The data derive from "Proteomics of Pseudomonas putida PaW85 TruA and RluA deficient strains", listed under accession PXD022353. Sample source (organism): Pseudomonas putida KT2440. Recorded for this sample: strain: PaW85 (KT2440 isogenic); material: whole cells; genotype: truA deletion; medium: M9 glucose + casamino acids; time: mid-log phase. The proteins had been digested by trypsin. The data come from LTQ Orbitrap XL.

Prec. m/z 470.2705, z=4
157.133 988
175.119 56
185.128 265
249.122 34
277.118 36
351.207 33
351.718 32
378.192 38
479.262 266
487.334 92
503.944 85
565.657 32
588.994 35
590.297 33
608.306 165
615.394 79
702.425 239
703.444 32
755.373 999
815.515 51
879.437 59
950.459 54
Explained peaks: 175.119 is y(1); 487.334 is y(4); 615.394 is y(5); 702.425 is y(6); 351.718 is y(6)(2+); 815.515 is y(7); 503.944 is y(14)(3+); 588.994 is y(17)(3+); 185.128 is b(2); 157.133 is a(2)
Peptide: LAALHEQATGALSQALKR
Match confidence: fairly high
Lower-ranked matches: -
PTMs: none
Theoretical neutral mass: 1877.0483 Da
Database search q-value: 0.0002
Taxon: Pseudomonas putida
Order not fixed by the main ion series: A3-L4, H5-A11, A15-K17